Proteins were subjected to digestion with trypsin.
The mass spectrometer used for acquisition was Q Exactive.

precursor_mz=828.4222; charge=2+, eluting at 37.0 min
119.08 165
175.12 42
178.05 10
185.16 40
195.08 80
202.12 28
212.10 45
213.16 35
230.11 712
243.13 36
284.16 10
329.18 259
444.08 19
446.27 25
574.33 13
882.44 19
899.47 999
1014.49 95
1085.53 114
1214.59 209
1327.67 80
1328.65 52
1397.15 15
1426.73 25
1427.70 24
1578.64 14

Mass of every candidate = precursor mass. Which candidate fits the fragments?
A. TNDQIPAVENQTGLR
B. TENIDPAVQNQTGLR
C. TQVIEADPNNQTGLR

C: TQVIEADPNNQTGLR.

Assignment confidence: confident, 99%
Ions assigned:
899.47	y8
230.11	b2
329.18	b3
1214.59	y11
1085.53	y10
1014.49	y9
1327.67	y12
212.10	b2-H2O
175.12	y1
185.16	internal VI-CO
243.13	internal IE
213.16	internal VI
202.12	a2
1426.73	y13
446.27	y4
882.44	y8-NH3
574.33	y5